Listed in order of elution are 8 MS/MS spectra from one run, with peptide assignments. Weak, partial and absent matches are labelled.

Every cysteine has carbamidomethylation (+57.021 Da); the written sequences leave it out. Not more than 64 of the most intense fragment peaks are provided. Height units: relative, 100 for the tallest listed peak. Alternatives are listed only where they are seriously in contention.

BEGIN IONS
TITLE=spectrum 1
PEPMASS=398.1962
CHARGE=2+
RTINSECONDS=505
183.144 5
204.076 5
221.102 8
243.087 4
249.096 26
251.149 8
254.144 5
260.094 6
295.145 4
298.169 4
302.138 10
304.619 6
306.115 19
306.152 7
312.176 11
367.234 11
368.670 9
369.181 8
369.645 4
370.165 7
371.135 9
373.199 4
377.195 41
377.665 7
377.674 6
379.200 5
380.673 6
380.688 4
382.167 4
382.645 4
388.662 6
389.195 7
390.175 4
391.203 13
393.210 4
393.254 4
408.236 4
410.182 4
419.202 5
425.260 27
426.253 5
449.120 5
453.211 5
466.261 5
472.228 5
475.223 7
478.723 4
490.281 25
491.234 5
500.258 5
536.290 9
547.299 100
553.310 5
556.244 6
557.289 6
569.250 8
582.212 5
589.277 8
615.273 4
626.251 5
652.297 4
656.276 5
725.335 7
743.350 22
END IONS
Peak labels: no assignments
Peptide call: no reliable match

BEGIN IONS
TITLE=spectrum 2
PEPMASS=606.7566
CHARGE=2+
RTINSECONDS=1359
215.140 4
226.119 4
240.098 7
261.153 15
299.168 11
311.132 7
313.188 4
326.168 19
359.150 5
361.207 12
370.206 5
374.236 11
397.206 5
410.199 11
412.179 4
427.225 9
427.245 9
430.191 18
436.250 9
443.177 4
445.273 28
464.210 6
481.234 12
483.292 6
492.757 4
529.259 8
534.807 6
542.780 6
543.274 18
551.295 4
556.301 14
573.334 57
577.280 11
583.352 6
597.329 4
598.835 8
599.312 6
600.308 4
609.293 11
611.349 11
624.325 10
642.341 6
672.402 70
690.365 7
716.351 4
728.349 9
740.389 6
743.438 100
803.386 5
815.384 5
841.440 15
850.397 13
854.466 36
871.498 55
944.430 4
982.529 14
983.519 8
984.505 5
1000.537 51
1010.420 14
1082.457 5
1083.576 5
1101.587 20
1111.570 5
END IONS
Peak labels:
577.280 y5
690.365 y6 +L
850.397 y7 +C
1010.420 y8 +C
Peptide call: MACCLSDEVK
Conf.: high, 85%
Other candidates: other - very low, 15%
Molecular formula: C47H81N13O18S3; Matched intensity: 5%

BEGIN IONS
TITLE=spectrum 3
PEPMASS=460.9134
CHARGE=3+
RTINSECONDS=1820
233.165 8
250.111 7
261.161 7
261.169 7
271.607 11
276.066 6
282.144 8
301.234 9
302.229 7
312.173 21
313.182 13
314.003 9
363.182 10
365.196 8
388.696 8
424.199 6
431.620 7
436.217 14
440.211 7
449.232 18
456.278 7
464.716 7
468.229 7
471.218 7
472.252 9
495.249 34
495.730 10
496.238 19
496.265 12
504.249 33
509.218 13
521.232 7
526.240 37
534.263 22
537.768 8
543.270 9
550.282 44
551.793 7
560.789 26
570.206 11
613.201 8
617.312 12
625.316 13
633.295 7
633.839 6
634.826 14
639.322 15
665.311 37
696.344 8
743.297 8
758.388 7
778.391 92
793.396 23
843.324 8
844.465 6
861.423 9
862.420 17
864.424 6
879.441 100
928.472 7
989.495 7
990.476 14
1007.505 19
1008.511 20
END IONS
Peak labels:
449.232 y4
550.282 y5 +T
1007.505 y9
261.161 b2 +LF
989.495 y9-H2O
990.476 y9-NH3
233.165 a2
1008.511 y9 isotope
Peptide call: LFLSELQTTSEI
Conf.: low, 45%
Other candidates: other - low, 55%

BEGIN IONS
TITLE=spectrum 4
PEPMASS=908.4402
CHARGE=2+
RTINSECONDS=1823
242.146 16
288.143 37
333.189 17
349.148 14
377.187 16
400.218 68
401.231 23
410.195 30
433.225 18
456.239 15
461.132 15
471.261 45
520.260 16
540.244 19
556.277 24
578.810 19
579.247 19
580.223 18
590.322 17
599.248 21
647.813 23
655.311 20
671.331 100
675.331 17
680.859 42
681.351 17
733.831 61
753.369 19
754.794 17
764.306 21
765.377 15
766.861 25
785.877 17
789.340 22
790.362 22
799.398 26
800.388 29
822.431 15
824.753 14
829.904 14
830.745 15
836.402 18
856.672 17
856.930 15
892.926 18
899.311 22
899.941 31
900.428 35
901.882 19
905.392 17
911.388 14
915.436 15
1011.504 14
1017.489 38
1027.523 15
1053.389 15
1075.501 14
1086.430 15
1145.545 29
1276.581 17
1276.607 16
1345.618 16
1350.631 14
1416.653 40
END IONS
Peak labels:
675.331 y6
790.362 y7 +D
1017.489 y9 +NL
1145.545 y10 +Q
1345.618 y12 +AE
1416.653 y13 +A
765.377 y14++ +I
400.218 b4
471.261 b5 +A
671.331 b7 +AE
799.398 b8 +Q
899.941 precursor-NH3++
Peptide call: ASQIAAEQNLDNDEGLK
Conf.: moderate, 70%
Other candidates: other - very low, 30%

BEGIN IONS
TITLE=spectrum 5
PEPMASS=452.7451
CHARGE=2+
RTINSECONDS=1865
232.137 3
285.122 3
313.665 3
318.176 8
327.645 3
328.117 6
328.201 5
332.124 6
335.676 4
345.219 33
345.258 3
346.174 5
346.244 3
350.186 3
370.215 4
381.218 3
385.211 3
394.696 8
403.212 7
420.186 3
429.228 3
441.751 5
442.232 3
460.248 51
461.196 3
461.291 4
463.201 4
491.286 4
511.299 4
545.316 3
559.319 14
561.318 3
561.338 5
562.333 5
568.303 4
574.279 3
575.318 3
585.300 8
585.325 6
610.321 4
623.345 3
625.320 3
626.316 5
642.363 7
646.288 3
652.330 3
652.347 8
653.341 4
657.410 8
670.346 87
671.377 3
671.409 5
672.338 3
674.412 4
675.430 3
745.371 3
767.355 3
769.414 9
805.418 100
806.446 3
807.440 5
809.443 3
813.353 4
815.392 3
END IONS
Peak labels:
232.137 y2 +GR
345.219 y3 +L
460.248 y4 +D
559.319 y5 +V
642.363 y6 +T(-h2o)
805.418 y7 +Y
403.212 y7++
346.174 b3 +VYT(-h2o)
328.201 y3-NH3
442.232 y4-H2O
625.320 y6-NH3
394.696 y7-NH3++
318.176 a3
Peptide call: VYT(-h2o)VDLGR
Conf.: high, 90%
Other candidates: none close
Molecular formula: C41H65N11O12; Matched intensity: 46%

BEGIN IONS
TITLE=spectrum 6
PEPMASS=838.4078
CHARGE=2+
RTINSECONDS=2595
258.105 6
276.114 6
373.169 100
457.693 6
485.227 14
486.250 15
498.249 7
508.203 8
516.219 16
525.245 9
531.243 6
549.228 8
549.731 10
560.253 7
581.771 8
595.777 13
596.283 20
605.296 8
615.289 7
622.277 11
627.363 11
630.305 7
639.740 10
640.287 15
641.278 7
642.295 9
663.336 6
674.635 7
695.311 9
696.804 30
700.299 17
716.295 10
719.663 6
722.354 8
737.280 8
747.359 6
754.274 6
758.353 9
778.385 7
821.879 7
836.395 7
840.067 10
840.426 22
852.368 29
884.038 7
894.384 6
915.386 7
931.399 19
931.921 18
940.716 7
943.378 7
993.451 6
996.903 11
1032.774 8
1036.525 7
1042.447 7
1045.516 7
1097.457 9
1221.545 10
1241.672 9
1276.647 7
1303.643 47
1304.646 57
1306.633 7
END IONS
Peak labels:
276.114 y2 +EQ
373.169 y3 +P
486.250 y4 +I
1036.525 y9
640.287 b5
852.368 b7 +PD
595.777 b10++ +PQL
1303.643 b11 +I
258.105 y2-H2O
622.277 b5-H2O
931.399 b8-H2O
1304.646 b11 isotope
Peptide call: M(ox)QHLNPDPQLIPEQ
Conf.: moderate, 75%
Other candidates: other - very low, 25%

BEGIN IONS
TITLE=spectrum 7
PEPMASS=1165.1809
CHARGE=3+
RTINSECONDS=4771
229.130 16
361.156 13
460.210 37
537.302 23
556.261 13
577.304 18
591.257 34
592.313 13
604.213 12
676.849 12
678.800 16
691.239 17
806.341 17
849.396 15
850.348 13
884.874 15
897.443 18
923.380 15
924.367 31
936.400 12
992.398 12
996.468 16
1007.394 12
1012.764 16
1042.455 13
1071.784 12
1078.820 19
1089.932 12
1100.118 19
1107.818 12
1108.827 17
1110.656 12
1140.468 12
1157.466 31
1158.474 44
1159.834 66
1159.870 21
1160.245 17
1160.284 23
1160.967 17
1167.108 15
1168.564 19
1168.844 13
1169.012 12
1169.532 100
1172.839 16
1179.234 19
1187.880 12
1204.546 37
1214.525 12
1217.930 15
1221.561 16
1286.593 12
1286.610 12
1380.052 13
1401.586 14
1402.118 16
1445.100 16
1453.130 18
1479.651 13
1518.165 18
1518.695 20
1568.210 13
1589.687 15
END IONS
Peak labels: no assignments
Peptide call: no peptide assigned

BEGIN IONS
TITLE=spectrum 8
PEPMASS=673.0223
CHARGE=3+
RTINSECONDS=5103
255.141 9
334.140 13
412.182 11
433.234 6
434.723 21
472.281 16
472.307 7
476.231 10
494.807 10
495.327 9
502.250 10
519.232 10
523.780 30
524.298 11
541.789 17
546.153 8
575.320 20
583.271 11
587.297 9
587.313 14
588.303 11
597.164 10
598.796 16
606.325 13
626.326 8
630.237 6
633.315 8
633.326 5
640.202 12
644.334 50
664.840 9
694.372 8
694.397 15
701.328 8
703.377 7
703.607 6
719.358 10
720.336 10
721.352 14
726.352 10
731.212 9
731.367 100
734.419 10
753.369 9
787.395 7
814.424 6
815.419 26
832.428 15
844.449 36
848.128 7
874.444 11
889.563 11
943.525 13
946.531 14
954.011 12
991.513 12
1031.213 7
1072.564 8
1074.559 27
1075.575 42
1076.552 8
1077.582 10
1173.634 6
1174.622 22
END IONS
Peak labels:
472.281 y4
587.313 y5 +D
644.334 y6 +G
731.367 y7 +S
844.449 y8 +L
943.525 y9 +V
1072.564 y10 +E
519.232 b5
719.358 b7 +IS
832.428 b8 +L
1074.559 b10 +LE
1173.634 b11 +V
255.141 y2-NH3
626.326 y6-H2O
701.328 b7-H2O
814.424 b8-H2O
815.419 b8-NH3
Peptide call: D(-h2o)GHNLISLLEVLSGDSLPR
Conf.: moderate, 70%
Other candidates: DGHNLIS(-h2o)LLEVLSGDSLPR - very low, 15%; other - very low, 15%

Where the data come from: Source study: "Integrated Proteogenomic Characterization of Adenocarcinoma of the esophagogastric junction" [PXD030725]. The sample was taken from Homo sapiens. Experimental condition: material: esophagogastric junction tissue. Digestion of the proteins employed trypsin. MS instrument: autoflex.